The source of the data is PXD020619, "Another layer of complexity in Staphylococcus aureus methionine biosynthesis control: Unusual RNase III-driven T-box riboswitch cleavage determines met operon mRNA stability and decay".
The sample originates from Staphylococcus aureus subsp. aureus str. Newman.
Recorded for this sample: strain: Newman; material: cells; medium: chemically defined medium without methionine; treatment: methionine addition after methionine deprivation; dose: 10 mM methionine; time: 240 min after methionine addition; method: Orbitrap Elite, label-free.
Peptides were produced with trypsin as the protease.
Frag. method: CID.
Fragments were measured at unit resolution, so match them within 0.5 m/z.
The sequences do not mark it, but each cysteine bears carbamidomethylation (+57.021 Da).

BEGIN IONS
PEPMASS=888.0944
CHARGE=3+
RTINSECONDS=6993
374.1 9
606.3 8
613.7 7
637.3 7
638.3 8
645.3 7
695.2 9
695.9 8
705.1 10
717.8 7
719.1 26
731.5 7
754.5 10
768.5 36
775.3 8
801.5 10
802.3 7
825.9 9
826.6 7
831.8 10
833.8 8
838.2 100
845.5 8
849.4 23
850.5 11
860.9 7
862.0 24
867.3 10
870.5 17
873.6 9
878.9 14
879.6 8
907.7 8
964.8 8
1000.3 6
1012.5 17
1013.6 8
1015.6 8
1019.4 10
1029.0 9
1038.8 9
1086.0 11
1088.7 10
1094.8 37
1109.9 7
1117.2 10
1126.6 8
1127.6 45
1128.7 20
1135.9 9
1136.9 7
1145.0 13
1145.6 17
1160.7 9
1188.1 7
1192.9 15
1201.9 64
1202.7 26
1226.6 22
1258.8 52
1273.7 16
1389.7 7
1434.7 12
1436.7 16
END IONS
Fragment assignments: {"374.1": "y3", "606.3": "y5", "849.4": "y7", "1012.5": "y8", "1127.6": "y9", "1226.6": "y10", "613.7": "y10++", "1389.7": "y11", "695.2": "y11++", "801.5": "y21+++", "1160.7": "b11", "1273.7": "b12", "1436.7": "b13", "719.1": "b13++", "768.5": "b14++", "825.9": "b15++", "907.7": "b16++", "964.8": "b17++", "1029.0": "b18++", "1094.8": "b19++", "1145.0": "b20++", "1258.8": "b22++", "1201.9": "y21++ or b21++", "850.5": "y7 iso1", "1013.6": "y8 iso1", "1128.7": "y9 iso1"}
Likeliest peptide: IFPAVHYSMGGLYVDYDQMTNIK 0.99
Calculated mass: 2661.2607 Da; Error: +0.2 ppm; Matched intensity: 51%; Cleavages seen: 12 of 22; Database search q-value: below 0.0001; Protein match: succinate dehydrogenase (sdhA, A0A0H3K851); Position in protein: 347-369; Order taken from the database: I1-F2, P3-G11, N21-I22